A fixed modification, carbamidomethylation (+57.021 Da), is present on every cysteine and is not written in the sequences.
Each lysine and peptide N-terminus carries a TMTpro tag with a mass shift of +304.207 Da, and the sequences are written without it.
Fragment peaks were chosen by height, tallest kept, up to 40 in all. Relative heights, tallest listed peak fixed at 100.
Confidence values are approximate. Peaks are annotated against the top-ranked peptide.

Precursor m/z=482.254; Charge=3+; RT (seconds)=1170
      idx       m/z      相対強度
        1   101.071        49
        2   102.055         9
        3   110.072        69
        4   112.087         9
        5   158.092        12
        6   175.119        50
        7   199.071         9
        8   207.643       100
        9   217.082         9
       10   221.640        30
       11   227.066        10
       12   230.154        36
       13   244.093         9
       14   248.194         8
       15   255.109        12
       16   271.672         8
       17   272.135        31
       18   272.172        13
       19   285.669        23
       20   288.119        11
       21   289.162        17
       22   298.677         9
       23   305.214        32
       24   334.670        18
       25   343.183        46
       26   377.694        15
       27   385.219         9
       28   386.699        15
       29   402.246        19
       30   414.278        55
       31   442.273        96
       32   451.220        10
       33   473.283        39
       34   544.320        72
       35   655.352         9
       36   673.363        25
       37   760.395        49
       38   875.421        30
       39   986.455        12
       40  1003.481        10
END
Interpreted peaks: Q immonium at 101.071; E immonium at 102.055; H immonium at 110.072; R-NH3 immonium at 112.087; y1-NH3 at 158.092; y1 at 175.119; internal SE-H2O at 199.071; internal SE at 217.082; b1(2+) at 221.640; internal QD at 244.093; y2-NH3 at 272.135; b2(2+) at 285.669; internal SEA at 288.119; y2 at 289.162; tag ion at 305.214; b3-NH3(2+) at 334.670; b3(2+) at 343.183; b4-H2O(2+) at 377.694; y3-NH3 at 385.219; b4(2+) at 386.699; y3 at 402.246; a1 at 414.278; b1 at 442.273; b5(2+) at 451.220; y4 at 473.283; y5 at 544.320; y6-H2O at 655.352; y6 at 673.363; y7 at 760.395; y8 at 875.421; y9-NH3 at 986.455; y9 at 1003.481
Putative peptide: HQDSEAAINR
Reliability: 99%
Modified residues: only the fixed ones; Elemental formula: C53[13C]7H98N18[15N]2O21; Matched intensity: 82%; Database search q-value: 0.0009; From protein: Ferritin heavy chain (FTH1, P02794); Position in protein: 14-23; Organism: Homo sapiens; Measured neutral mass: 1443.740 Da; Cleavage: one end was not made by the enzyme

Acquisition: Species: Homo sapiens. Conditions of this sample: strain: PC3; fraction: 18. Peptides were produced with trypsin as the protease. The fragmentation method was HCD, and the measurements were made on Q Exactive.